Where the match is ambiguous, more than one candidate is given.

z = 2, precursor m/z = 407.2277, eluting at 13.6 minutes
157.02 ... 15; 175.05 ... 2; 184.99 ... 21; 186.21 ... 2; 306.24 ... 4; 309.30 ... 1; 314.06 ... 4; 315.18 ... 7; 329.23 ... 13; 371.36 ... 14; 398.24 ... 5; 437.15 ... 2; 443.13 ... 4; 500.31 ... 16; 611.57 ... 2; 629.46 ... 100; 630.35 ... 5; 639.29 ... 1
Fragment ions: {"y(1) +R": 175.05, "y(3) +PV": 371.36, "y(4) +E": 500.31, "y(5) +E": 629.46, "y(5)^2": 315.18, "b(2) +AI": 184.99, "b(3) +E": 314.06, "b(4) +E": 443.13, "b(6) +PV": 639.29, "y(5)-18^2": 306.24, "a(2) or y(1)-18": 157.02, "precursor-18^2": 398.24, "y(5)+i": 630.35}
Likeliest peptide: AIEEPVR
Estimated probability: 98%
Other possibilities: none in contention
Modified residues: none
Share of listed intensity explained: 91%
Bonds covered: 4 of 6
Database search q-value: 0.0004
Protein match: Chaperonin GroEL (groL, A0A4P9CBZ7)
Protein positions: 445-451
Order not shown by the fragments: A1-I2, P5-V6

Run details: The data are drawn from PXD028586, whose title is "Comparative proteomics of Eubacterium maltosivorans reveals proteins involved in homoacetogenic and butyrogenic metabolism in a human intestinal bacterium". The sample under study is from Eubacterium maltosivorans. Eubacterium maltosivorans, a human intestinal acetogen, was grown on lactate plus acetate, on H2/CO2, or on glucose to find proteins involved in lactate use and in the Wood-Ljungdahl pathway. Cell proteomes from each growth condition (three biological replicates each) were compared. The sample: material: cells; time: late exponential phase. Digestion of the proteins employed trypsin. Run on LTQ Orbitrap, fragmented with CID. Low-resolution MS/MS; allow 0.5 m/z on fragment masses.